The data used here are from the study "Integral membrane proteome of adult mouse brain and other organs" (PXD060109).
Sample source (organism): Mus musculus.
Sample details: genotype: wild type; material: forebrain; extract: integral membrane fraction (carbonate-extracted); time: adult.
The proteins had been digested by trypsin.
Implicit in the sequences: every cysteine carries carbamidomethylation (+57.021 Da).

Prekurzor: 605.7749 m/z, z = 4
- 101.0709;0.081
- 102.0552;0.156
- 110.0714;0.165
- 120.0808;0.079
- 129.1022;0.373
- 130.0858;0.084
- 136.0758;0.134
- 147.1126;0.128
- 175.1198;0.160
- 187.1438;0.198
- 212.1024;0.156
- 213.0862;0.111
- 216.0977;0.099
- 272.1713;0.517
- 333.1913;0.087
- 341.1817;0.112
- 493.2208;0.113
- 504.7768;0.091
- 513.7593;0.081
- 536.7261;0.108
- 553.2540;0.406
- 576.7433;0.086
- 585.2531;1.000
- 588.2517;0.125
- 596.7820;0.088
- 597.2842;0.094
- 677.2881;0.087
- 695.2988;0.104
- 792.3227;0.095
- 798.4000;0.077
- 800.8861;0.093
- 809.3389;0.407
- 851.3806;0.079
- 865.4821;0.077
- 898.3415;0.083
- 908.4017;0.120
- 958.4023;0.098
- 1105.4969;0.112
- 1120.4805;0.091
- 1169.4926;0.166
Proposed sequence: KYSNSDNVETIPNSGHM[+15.9949]EEPR
Match probability: 90%
Alternative assignments: none close
Theoretical neutral mass: 2419.0710 Da; Precursor mass error: -0.2 ppm; Share of listed intensity explained: 64%; Backbone bonds with an ion: 9 of 20; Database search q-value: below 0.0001; Protein's organism: Mus musculus
Peak assignments: 102.0552 = imm(E) | 110.0714 = imm(H) | 136.0758 = imm(Y) | 175.1198 = y_1 | 212.1024 = int(PN) | 272.1713 = y_2 | 536.7261 = y_9^2+ | 553.2540 = y_10-CH4SO^2+ | 576.7433 = y_10-NH3^2+ | 585.2531 = y_10^2+ | 677.2881 = y_5 | 695.2988 = b_6 | 792.3227 = b_7-NH3 | 809.3389 = b_7 | 908.4017 = b_8 | 958.4023 = y_8 | 1105.4969 = y_10-CH4SO | 1120.4805 = b_10-H2O | 1169.4926 = y_10